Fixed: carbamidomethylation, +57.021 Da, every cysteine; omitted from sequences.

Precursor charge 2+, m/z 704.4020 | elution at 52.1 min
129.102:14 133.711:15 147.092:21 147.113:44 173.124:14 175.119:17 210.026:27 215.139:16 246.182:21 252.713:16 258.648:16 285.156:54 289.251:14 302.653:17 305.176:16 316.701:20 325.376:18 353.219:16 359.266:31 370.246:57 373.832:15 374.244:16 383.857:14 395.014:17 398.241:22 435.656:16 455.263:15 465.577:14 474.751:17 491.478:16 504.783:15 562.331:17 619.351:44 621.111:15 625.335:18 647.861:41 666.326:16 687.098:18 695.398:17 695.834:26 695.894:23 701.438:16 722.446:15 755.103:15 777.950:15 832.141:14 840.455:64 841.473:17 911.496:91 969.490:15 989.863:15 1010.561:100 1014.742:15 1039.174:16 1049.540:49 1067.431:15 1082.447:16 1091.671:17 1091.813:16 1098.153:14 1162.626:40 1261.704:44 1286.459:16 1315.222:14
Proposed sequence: IGNIVAHQTDIVK
ID confidence: 0.99
Modifications: none
Error: +0.9 ppm
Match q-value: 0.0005
Organism: Dehalococcoides mccartyi
Residues whose order the peaks leave open: H7-D10
Fragment annotation: 129.102 y1-H2O; 147.113 y1; 246.182 y2; 285.156 b3; 359.266 y3; 370.246 a4; 398.241 b4; 562.331 y10^2; 619.351 y11^2; 647.861 y12^2; 695.398 parent-H2O^2; 695.894 parent-NH3^2; 840.455 y7; 911.496 y8; 1010.561 y9; 1049.540 b10; 1162.626 b11

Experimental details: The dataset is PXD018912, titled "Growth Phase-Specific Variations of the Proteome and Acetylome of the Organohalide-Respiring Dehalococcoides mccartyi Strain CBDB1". The sample analysed here came from Dehalococcoides mccartyi CBDB1. Conditions of this sample: strain: CBDB1; material: cells; medium: carbonate-buffered synthetic medium with acetate, hydrogen and 1,2,3-trichlorobenzene. The digesting enzyme was trypsin.